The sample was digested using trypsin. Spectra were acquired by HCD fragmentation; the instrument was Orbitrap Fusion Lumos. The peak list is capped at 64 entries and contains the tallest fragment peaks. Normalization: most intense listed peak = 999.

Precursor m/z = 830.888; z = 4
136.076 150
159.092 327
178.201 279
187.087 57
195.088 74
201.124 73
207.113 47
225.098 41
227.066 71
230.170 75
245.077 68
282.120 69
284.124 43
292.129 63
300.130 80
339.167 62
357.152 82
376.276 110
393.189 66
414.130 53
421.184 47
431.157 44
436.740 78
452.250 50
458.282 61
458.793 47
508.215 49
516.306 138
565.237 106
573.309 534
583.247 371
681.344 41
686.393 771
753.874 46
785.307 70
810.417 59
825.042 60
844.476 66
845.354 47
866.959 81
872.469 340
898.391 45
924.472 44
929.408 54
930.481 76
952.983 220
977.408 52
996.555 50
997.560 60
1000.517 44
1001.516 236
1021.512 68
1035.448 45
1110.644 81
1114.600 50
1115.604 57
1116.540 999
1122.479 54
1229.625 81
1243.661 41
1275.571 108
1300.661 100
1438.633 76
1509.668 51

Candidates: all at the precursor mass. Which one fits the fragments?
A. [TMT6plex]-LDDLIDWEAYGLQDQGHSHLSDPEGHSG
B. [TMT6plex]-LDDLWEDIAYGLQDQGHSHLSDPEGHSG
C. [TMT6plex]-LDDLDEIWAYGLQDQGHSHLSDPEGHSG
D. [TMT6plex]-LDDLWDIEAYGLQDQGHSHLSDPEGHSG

[TMT6plex]-LDDLWEDIAYGLQDQGHSHLSDPEGHSG, option B. b and y ion matches: 14 for A, 17 for B, 14 for C and 15 for D.

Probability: 99%
Matched peaks:
136.08: imm. Y
159.09: imm. W
195.09: GH internal
201.12: LS internal
225.10: HS internal
227.07: ED-H2O internal
230.17: intact tag
245.08: ED internal
282.12: y3-H2O
284.12: PEG internal
292.13: y6 2+
300.13: y3
357.15: y4
421.18: PEGH internal
431.16: WED internal
458.28: b2
508.22: PEGHS internal
565.24: y6-H2O
573.31: b3
583.25: y6
686.39: b4
785.31: y8
844.48: a5
872.47: b5
898.39: y9
929.41: y18 2+
1001.52: b6
1035.45: y10
1116.54: b7
1122.48: y11
1229.63: b8
1300.66: b9